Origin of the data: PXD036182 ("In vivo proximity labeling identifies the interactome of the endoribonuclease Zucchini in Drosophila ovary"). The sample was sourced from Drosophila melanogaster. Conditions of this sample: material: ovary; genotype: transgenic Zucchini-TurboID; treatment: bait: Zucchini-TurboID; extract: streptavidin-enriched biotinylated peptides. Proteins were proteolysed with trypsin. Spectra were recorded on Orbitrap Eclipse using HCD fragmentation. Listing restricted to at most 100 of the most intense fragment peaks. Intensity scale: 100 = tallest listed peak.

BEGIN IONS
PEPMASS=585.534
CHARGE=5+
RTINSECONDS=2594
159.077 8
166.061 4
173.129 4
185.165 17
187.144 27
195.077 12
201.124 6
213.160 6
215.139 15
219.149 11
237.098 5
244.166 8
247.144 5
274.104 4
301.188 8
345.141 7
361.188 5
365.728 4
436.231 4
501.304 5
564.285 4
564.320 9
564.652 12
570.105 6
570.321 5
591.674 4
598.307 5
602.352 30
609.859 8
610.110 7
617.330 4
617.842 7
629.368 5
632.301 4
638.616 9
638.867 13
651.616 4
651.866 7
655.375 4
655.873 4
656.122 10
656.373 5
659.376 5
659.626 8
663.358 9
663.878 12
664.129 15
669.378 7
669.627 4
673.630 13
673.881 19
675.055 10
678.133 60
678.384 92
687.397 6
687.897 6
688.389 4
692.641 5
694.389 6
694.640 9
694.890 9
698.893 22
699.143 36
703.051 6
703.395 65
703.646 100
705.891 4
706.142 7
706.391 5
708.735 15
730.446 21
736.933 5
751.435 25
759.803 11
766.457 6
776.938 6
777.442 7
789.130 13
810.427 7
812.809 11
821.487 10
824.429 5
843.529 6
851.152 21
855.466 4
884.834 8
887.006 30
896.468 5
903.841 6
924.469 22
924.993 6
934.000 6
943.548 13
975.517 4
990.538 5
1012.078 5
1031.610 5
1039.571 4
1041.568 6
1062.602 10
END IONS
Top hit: ITGTDAIKTHIMAARQIASTLKTSLGPK [0.99]
PTMs: none; Formula: C127H223N37O39S; Monoisotopic mass: 2922.6325 Da; Cleavages seen: 19 of 27; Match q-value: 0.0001; Residues whose order the peaks leave open: I1-T2, A13-A18, S24-L25, P27-K28
Peaks accounted for: 602.352 [y6] | 887.006 [y17^2] | 187.144 [a2] | 751.435 [y21^3] | 730.446 [y7] | 851.152 [y24^3] | 215.139 [b2] | 708.735 [y20^3] | 789.130 [y22^3] | 943.548 [y18^2] | 812.809 [y23^3] | 675.055 [y19^3] | 821.487 [y16^2] | 1062.602 [y20^2] | 884.834 [y25^3] | 301.188 [y3] | 244.166 [y2] | 345.141 [internal GTDA] | 903.841 [y26^3] | 843.529 [y8] | 1012.078 [y19^2] | 1031.610 [y10] | 629.368 [y18^3] | 501.304 [y5] | 990.538 [b19^2] | 365.728 [y7^2] | 274.104 [internal GTD] | 591.674 [y17^3]
Likely co-fragmented peptide: FVNFVQGFGR/2 at m/z 585.81, with 247.144 [b2] | 361.188 [b3] | 436.231 [y4] | 564.285 [y5] | 663.358 [y6] | 810.427 [y7] | 924.469 [y8]